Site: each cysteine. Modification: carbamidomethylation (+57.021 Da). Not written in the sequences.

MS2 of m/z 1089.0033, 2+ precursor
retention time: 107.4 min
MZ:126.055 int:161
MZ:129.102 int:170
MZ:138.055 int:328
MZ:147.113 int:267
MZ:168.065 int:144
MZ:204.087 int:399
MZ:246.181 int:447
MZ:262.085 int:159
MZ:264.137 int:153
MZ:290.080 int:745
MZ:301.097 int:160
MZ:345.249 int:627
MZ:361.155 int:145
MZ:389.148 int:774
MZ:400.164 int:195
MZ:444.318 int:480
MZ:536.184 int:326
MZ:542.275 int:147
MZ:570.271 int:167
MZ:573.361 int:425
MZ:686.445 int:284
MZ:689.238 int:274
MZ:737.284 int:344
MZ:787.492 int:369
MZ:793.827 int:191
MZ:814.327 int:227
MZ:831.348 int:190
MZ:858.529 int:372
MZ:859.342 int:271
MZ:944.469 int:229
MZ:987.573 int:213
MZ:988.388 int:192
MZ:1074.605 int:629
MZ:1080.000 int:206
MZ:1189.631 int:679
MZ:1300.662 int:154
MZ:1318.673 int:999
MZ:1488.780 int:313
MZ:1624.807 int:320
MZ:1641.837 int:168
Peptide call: CEVM[+15.9949]H[+15.9949]GIEDSEATLEVVVK (confidence 0.90)
Formula: C90H149N23O35S2 | Error: -4.9 ppm | Bond coverage: 16 of 18 | From protein: Aggrecan core protein (ACAN, P16112) | Position in protein: 133-151
Fragment ions:
- y12+, 1318.673
- b3+, 389.148
- b2+, 290.080
- y11+, 1189.631
- y10+, 1074.605
- y3+, 345.249
- y4+, 444.318
- y2+, 246.181
- y5+, 573.361
- y8+, 858.529
- y7+, 787.492
- b13-H2O++, 737.284
- b4+, 536.184
- y15-NH3+, 1624.807
- y14+, 1488.780
- y6+, 686.445
- b5+, 689.238
- b7+, 859.342
- y1+, 147.113
- y17++, 944.469
- y9+, 987.573
- precursor-H2O++, 1080.000
- internal-VM[+15.9949]H[+15.9949], 400.164
- b8+, 988.388
- b14-H2O++, 793.827
- a7+, 831.348
- y1-H2O+, 129.102
- y15+, 1641.837
- internal-M[+15.9949]H[+15.9949], 301.097
- a2+, 262.085
- y12-H2O+, 1300.662
- a3+, 361.155

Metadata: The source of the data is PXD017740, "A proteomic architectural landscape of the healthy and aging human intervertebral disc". The sample derives from Homo sapiens. Sample details: material: intervertebral disc; extract: 4M guanidine hydrochloride extract, tryptic peptides; fraction: high pH reversed-phase fraction 2. Digest: trypsin. Recorded with HCD fragmentation (instrument: Orbitrap Fusion Lumos).